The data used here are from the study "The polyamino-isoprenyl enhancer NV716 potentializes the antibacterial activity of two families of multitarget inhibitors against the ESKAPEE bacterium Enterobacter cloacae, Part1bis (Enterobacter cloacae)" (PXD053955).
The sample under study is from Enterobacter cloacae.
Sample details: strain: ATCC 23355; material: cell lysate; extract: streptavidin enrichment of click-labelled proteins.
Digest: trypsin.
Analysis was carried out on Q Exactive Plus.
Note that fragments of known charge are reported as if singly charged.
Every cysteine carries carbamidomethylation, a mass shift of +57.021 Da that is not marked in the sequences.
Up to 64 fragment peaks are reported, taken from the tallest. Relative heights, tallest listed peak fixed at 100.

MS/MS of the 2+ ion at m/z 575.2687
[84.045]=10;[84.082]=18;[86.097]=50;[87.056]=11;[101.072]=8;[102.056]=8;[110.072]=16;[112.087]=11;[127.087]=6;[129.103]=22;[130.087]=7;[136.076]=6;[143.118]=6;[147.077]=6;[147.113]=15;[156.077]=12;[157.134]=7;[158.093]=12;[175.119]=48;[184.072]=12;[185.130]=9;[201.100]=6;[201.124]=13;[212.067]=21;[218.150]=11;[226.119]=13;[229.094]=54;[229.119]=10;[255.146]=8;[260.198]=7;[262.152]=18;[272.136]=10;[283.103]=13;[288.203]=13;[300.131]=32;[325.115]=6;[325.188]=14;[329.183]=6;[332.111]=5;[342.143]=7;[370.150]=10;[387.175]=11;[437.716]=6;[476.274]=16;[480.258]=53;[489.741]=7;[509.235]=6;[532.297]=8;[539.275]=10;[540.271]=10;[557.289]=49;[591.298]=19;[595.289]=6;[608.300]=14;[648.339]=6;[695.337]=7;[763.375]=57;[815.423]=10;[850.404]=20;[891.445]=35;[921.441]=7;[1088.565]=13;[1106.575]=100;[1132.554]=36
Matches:
* NNASPADPQVH [0.99]
Modifications: none; Organism: Enterobacter cloacae
Assignments: y1 156.077, y2 255.146, y4 480.258, y5 595.289, y7 763.375, y8 850.404, y9 921.441, b2 229.094, b3 300.131, b2-17 212.067, b3-17 283.103, a1 87.056, a2 201.100, a3 272.136, PQV internal 325.188, PADPQ internal 509.235, Q-17 immonium 84.045, Q immonium 101.072, H immonium 110.072